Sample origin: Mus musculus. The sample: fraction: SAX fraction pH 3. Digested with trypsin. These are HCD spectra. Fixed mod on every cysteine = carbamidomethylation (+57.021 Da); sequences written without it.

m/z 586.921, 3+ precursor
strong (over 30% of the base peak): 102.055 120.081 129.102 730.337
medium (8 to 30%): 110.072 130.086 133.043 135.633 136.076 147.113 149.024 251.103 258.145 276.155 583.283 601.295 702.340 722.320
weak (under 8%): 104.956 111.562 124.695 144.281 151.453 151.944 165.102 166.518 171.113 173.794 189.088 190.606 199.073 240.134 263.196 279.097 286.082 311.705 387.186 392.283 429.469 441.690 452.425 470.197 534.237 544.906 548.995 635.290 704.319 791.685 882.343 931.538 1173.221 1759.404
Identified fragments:
a1	102.055
F immonium	120.081
y1-H2O	129.102
y1-NH3	130.086
C(cam) immonium	133.043
y1	147.113
a2	189.088
b2-H2O	199.073
y2-H2O	258.145
y2	276.155
y3-H2O	387.186
b4-H2O	470.197
y4	534.237
b5-H2O	583.283
b5	601.295
y5	635.290
a6	702.340
y6	722.320
b6	730.337
y7	882.343
Match: ESRDLEFCSTEEEK - 0.99
Intensity explained: 62% | Backbone bonds with an ion: 8 of 13 | Order taken from the database: E1-L5